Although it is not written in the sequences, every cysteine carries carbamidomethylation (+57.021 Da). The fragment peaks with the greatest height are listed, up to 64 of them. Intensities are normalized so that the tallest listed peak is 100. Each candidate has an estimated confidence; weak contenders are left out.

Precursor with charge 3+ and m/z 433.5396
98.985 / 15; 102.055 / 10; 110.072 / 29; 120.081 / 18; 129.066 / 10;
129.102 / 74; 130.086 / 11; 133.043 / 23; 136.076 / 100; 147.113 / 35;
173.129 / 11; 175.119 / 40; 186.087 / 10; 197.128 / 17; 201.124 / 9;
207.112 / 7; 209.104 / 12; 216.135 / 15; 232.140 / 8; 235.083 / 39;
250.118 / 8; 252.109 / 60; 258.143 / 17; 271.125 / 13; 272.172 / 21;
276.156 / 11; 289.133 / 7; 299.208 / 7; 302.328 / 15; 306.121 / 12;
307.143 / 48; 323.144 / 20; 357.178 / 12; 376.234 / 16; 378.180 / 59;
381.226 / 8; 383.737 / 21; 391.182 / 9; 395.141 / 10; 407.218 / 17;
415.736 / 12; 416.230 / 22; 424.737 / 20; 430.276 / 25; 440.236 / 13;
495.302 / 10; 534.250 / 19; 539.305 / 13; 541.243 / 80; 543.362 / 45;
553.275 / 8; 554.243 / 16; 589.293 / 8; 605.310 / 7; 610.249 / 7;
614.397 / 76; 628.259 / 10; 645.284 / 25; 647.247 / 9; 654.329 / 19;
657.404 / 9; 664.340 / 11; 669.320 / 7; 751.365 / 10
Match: SKEDGQIYACK (firm, 99%)
Molecular formula: C54H87N15O20S; Precursor error: -0.2 ppm; Intensity explained: 41%; From protein: non-specific serine/threonine protein kinase (QR46_0876, A0A132NYC7); Position in protein: 29-39; Taxon: Giardia duodenalis; Neutral mass: 1297.597 Da
Peak labels:
102.055 Imm-E
129.102 y1-H2O
130.086 y1-NH3
133.043 Imm-C(cam)
136.076 Imm-Y
147.113 y1
216.135 b2
271.125 y4²⁺
289.133 y2-H2O
307.143 y2
323.144 b6²⁺
378.180 y3
395.141 YAC internal
541.243 y4
628.259 b6-NH3
645.284 b6
654.329 y5

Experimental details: Sample species: Giardia duodenalis assemblage B. The proteins underwent trypsin digestion. Acquired on Q Exactive HF with HCD.